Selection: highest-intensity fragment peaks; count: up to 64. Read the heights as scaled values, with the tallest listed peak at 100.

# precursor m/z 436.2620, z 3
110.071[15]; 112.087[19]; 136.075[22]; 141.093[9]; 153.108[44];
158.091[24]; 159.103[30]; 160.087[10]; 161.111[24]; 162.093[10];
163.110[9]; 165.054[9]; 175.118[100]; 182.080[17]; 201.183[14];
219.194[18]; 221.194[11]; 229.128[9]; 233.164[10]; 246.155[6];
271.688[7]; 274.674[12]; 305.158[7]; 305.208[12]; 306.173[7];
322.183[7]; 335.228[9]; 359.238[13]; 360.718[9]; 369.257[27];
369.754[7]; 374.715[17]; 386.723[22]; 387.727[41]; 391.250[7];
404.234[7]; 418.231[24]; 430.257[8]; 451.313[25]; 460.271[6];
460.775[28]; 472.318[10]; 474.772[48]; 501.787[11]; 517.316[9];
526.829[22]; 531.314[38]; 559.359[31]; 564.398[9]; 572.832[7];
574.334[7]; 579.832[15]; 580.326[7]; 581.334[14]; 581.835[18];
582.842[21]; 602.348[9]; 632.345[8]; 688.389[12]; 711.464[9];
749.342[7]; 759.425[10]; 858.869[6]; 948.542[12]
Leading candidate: [+304.2054]-SRAESLLAR
How sure: near certain
Alternatives: n/a
Mods: an iTRAQ 8-plex tag on the N-terminus | Mass error: -2.3 ppm | Share of listed intensity explained: 38% | Bonds covered: 7 of 8 | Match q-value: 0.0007 | Neutral mass: 1305.764 Da | Residues whose order the peaks leave open: S1-R2
Marked peaks:
112.09  Imm-R-17
158.09  y1-17
175.12  y1
229.13  y2-17
246.16  y2
274.67  b2^2
359.24  y3
374.72  b4^2
418.23  b5^2
430.26  parent-18^3
472.32  y4
474.77  b6^2
531.31  b7^2
559.36  y5
602.35  b3-17
688.39  y6
759.43  y7
948.54  b6

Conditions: Sample source (organism): Phaeodactylum tricornutum. Sample details: material: cells. Cleavage enzyme: trypsin. Run on LTQ Orbitrap Velos.